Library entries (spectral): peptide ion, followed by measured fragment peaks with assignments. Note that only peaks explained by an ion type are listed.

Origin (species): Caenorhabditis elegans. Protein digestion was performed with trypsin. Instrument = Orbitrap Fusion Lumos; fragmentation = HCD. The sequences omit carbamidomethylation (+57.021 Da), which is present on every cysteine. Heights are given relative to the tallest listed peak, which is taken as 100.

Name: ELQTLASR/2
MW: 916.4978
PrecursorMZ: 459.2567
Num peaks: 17
175.119 18 y1
215.140 52 a2
225.124 23 b2-H2O
242.151 20 LQ internal
243.134 6 b2
262.152 20 y2
316.163 6 y3-NH3
329.188 35 y6-H2O^2
333.190 65 y3
353.185 21 b3-H2O
446.274 49 y4
454.233 10 b4-H2O
529.311 6 y5-H2O
547.323 100 y5
657.360 21 y6-H2O
658.355 32 y6-NH3
675.380 73 y6
Conf.: 99%

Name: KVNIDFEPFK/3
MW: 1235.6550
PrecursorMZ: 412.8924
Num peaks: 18
120.081 72 imm. F
129.103 25 y1-H2O
130.087 13 y1-NH3
147.113 39 y1
196.122 22 y3^2
294.183 47 y2
324.206 10 b3-H2O
325.189 18 b3-NH3
342.216 35 b3
373.224 10 y3-H2O
391.236 100 y3
427.305 15 a4
455.302 26 b4
502.269 29 y4-H2O
520.277 10 y4
570.325 25 b5
667.353 14 y5
717.408 15 b6
Conf.: 99%

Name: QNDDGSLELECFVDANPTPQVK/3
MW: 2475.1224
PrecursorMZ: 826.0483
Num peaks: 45
120.081 29 imm. F
129.103 6 y1-H2O
133.043 10 imm. C(cam)
147.113 6 y1
199.109 6 PT internal
226.120 27 PQ internal
243.135 13 LE internal
246.182 9 y2
280.113 8 CF-CO internal
290.082 6 EC internal
308.108 9 CF internal
325.189 19 PQV internal
335.202 6 y6^2
362.173 8 FVD internal
403.169 7 LEC internal
407.176 5 CFV internal
424.221 7 PTPQ internal
471.296 100 y4
513.160 9 b5-NH3
522.203 8 CFVD internal
572.344 9 y5
599.209 8 b6-H2O
600.190 9 b6-NH3
617.216 8 b6
651.385 10 y6-H2O
669.398 73 y6
730.304 12 b7
766.406 6 y7-NH3
783.441 23 y7
841.335 17 b8-H2O
842.328 22 b8-NH3
854.478 24 y8
859.344 27 b8
952.486 5 y9-NH3
954.422 7 b9-H2O
955.411 7 b9-NH3
969.503 58 y9
972.435 14 b9
1068.571 26 y10
1083.461 9 b10-H2O
1101.481 10 b10
1215.645 12 y11
1261.495 8 b11
1375.658 8 y12
1390.549 6 b12-H2O
Conf.: 99%

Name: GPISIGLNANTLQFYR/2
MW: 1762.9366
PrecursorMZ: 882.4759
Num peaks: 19
120.081 9 imm. F
127.087 7 a2
136.076 29 imm. Y
155.082 11 b2
175.119 15 y1
183.150 12 PI-CO internal
201.124 8 IS internal
211.146 6 PI internal
240.171 8 a3
268.168 8 b3
337.190 16 b4-H2O
355.199 12 b4
411.263 8 PISI internal
941.490 17 y7
1126.564 46 y9
1239.650 21 y10
1296.676 100 y11
1409.757 26 y12
1496.791 39 y13
Conf.: 99%

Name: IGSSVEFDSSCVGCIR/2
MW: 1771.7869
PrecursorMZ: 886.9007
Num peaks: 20
171.113 14 b2
175.120 15 y1
229.118 6 VE internal
240.135 6 b3-H2O
288.204 11 y2
327.171 14 b4-H2O
331.165 15 GSSV internal
448.239 9 y3
505.261 44 y4
764.352 17 y6
851.393 28 y7
938.424 90 y8
1053.450 58 y9
1200.521 93 y10
1311.560 15 y11-H2O
1312.552 18 y11-H2O 13C
1329.563 90 y11
1330.563 100 y11 13C
1428.640 19 y12
1429.631 24 y12 13C
Conf.: 99%